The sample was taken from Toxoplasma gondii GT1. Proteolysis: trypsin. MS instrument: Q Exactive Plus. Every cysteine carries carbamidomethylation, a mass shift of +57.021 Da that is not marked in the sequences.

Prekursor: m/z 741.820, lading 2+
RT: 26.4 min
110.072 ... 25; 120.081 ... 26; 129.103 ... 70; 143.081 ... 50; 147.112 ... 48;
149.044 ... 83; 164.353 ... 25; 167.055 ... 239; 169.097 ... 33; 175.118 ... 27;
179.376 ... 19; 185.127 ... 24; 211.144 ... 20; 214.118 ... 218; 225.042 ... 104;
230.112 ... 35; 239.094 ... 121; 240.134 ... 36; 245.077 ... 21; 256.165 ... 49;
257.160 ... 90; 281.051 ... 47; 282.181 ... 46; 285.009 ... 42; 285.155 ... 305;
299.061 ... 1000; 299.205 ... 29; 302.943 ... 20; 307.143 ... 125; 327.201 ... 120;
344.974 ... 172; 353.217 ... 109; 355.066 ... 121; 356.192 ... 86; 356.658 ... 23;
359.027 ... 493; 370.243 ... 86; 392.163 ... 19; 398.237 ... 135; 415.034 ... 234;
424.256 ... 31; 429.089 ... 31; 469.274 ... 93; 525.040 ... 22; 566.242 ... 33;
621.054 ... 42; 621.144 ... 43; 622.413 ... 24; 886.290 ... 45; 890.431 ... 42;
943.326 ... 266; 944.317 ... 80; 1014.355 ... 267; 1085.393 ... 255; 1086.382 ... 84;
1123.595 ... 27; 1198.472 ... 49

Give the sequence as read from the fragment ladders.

With a charge of 2+, the precursor at m/z 741.820 amounts to 1481.625 Da as a neutral molecule.

Stepping through the y ions from the C-terminus, beginning from water plus a proton (19.018):
y1 147.112: +128.094 = K
y2 307.143: +160.031 = C(+57.02)
y4 566.242: +259.099 = tentatively C(+57.02) + V, or M + Q, order unknown
y6 886.290: +320.048 = perhaps C(+57.02) + C(+57.02)
y7 943.326: +57.036 = G
y8 1014.355: +71.029 = A
y9 1085.393: +71.038 = A
y10 1198.472: +113.079 = L/I
Taking the last y ion from MH+ leaves 284.16 = tentatively Q + R, order unknown

b series, read from the N-terminus, beginning at a proton (1.007):
b2 143.081: +142.074 = perhaps A + A
b3 214.118: +71.037 = A
b4 285.155: +71.037 = A
b5 398.237: +113.082 = L/I
b6 469.274: +71.037 = A

These steps get as far as <142.074>AALAAG<320.048><259.099>CK, leaving the gaps open. L = Leu or Ile.

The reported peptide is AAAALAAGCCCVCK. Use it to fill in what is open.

142.074 Da is AA, whose residues add up to 142.074.
320.048 Da is C(cam)C(cam), whose residues add up to 320.061.
259.099 Da is C(cam)V, whose residues add up to 259.099.
Whole peptide: calculated 1481.625 Da, measured 1481.625.

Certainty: 99%
Interpreted peaks: {"y1": 147.112, "y2": 307.143, "y4": 566.242, "y6": 886.290, "y7": 943.326, "y8": 1014.355, "y9": 1085.393, "y10": 1198.472, "b2": 143.081, "b3": 214.118, "b4": 285.155, "b5": 398.237, "b6": 469.274, "y1-H2O": 129.103, "a4": 257.160, "a5": 370.243, "AAL internal": 256.165, "AAAL internal": 327.201}